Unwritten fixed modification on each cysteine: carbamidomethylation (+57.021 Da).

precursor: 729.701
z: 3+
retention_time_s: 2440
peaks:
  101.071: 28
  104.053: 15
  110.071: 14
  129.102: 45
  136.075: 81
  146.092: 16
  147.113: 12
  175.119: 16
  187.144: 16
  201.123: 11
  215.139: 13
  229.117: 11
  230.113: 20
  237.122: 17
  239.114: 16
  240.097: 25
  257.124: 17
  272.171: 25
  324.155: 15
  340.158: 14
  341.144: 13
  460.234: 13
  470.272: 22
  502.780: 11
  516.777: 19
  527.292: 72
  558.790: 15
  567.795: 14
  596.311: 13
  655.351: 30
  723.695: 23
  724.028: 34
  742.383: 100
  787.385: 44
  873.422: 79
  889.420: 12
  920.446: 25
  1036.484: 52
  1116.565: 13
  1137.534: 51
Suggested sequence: QQTQKPPEITYMSQGPTPR (prob. 0.99)
Mods: none
Calculated mass: 2186.0790 Da
Explained intensity: 83%
Cleavages seen: 11 of 18
Observed mass: 2186.081 Da
Annotated peaks: 175.119 y_1 | 272.171 y_2 | 470.272 y_4 | 527.292 y_5 | 655.351 y_6 | 742.383 y_7 | 873.422 y_8 | 1036.484 y_9 | 1137.534 y_10 | 787.385 y_14(2+) | 257.124 b_2 | 239.114 b_2-18 | 240.097 b_2-17 | 340.158 b_3-18 | 341.144 b_3-17 | 596.311 b_5-18 | 920.446 b_8-17 | 460.234 b_8-18(2+) | 516.777 b_9-18(2+) | 567.795 b_10-17(2+) | 101.071 a_1 | 723.695 precursor-18(3+) | 724.028 precursor-17(3+) | 187.144 int. IT-28 | 215.139 int. IT | 230.113 int. QT | 324.155 int. PPE | 104.053 imm. M | 136.075 imm. Y

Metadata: Organism of origin: Homo sapiens. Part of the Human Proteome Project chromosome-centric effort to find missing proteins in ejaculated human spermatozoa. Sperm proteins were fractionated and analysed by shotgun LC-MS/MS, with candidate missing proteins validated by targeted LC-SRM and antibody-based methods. Sample details: material: ejaculated spermatozoa. How were the ions fragmented? By HCD.